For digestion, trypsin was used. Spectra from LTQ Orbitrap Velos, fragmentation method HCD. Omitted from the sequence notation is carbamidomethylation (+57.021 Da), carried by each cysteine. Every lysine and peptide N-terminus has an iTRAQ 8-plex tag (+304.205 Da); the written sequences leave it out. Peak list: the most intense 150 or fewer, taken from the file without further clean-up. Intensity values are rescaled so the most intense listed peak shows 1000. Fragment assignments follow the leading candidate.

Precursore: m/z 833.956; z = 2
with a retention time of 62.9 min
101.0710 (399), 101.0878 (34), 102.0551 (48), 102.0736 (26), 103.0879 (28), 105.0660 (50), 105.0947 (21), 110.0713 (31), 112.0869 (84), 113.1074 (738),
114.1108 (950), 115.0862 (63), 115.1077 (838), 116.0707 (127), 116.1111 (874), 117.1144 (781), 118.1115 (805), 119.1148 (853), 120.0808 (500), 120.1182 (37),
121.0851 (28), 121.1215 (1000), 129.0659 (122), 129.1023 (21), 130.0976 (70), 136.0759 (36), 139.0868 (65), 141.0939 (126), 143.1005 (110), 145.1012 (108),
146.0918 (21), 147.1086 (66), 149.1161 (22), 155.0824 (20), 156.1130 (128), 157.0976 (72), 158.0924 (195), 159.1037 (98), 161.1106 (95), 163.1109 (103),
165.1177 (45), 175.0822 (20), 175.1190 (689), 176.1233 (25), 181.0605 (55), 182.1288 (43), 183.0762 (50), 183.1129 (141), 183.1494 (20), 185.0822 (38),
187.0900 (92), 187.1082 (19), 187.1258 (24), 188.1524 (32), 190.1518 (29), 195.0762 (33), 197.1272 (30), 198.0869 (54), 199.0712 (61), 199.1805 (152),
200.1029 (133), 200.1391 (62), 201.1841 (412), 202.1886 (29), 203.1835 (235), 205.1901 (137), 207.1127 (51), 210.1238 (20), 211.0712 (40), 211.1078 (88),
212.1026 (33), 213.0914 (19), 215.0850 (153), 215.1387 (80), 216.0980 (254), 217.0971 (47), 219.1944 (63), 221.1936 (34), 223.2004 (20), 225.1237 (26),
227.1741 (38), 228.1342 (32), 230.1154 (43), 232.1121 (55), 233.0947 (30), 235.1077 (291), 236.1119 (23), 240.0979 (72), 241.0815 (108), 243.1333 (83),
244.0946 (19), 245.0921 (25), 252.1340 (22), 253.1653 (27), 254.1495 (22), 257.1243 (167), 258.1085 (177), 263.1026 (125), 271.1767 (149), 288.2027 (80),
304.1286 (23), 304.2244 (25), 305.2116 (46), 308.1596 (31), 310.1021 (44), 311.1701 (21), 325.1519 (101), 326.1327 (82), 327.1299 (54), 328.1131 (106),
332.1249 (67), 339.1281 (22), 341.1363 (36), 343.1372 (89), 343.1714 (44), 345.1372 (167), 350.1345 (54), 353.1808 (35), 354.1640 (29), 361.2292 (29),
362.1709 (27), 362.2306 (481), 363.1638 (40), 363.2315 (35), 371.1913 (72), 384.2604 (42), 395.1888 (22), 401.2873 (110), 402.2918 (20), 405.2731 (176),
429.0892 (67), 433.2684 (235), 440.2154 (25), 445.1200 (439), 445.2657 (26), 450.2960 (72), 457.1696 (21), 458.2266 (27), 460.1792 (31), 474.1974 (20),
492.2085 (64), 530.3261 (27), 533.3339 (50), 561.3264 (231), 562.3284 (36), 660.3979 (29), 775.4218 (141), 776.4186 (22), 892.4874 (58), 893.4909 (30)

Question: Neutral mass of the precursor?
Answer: Take the m/z, subtract 1.00728, multiply what remains by 2, and you get 1665.897 Da.

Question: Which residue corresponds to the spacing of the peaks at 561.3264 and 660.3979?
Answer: Taking the difference yields 99.0715, in agreement with valine (V), residue mass 99.0684.

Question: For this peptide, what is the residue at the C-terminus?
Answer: The residue is arginine (R).

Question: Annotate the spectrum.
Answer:
- 175.1190: y1 +R
- 288.2027: y2 +I
- 401.2873: y3 +L
- 530.3261: y4 +E
- 892.4874: y7 +FSQ
- 362.2306: b1 +G
- 433.2684: b2 +A
- 561.3264: b3 +Q
- 660.3979: b4 +V
- 775.4218: b5 +D
- 158.0924: y1-NH3
- 271.1767: y2-NH3
- 384.2604: y3-NH3
- 405.2731: a2
- 533.3339: a3
- 327.1299: internal SQE-H2O
- 332.1249: internal DFS-H2O
- 345.1372: internal SQE
- 350.1345: internal DFS
- 353.1808: internal QEL-H2O
- 362.1709: internal VDF
- 363.1638: internal FSQ
- 371.1913: internal QEL
- 458.2266: internal SQEL
- 492.2085: internal FSQE
- 101.0710: imm Q
- 102.0551: imm E
- 112.0869: imm R-NH3
- 305.2116: whole tag
- 113.1074: reporter ion
- 114.1108: reporter ion
- 115.1077: reporter ion
- 116.1111: reporter ion
- 117.1144: reporter ion
- 118.1115: reporter ion
- 119.1148: reporter ion
- 120.1182: reporter ion
- 121.1215: reporter ion
- 102.0736: imm Q 13C
- 176.1233: y1 13C
- 363.2315: b1 13C
- 402.2918: y3 13C
- 562.3284: b3 13C
- 776.4186: b5 13C
- 893.4909: y7 13C

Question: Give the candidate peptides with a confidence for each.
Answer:
#1 GAQVDFSQELIR - 99%

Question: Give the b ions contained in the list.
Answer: b1, b2, b3, b4 and b5.

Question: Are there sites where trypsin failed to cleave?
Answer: It has none.

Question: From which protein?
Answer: Iron-sulfur cluster assembly 2 homolog, mitochondrial (Isca2, A0A8I5ZSL2, Rattus norvegicus), residues 118 to 129.